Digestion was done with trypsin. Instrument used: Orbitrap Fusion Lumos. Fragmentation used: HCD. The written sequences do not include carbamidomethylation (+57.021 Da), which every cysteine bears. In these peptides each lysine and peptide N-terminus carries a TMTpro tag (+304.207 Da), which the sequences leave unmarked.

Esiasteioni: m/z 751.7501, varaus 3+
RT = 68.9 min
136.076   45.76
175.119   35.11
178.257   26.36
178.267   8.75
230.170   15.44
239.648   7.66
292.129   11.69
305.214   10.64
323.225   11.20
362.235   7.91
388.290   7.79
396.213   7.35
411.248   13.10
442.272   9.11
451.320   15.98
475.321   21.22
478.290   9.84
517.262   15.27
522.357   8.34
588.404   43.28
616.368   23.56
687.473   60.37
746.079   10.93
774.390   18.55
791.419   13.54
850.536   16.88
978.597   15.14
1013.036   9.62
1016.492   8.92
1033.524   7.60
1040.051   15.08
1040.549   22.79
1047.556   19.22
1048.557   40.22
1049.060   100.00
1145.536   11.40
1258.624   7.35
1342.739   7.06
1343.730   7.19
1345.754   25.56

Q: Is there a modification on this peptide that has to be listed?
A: The answer is no.

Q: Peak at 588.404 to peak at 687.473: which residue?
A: Gap of 99.069 observed, consistent with residue mass 99.068 for valine (V).

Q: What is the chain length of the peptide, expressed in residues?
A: It contains 16 residues.

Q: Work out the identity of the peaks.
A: Y immonium = 136.076; y1 = 175.119; y3²⁺ = 239.648; int YQ = 292.129; intact tag = 305.214; b1 = 362.235; y6²⁺ = 396.213; b2 = 475.321; y3 = 478.290; y8²⁺ = 517.262; b3 = 588.404; b4 = 687.473; precursor-NH3³⁺ = 746.079; y6-NH3 = 774.390; y6 = 791.419; b5 = 850.536; b6 = 978.597; y8-NH3 = 1016.492; y8 = 1033.524; y9-NH3 = 1145.536; y10-NH3 = 1258.624

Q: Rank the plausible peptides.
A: GLIVYQLENQPSEFRR
Probability: 99%
Other candidates: none close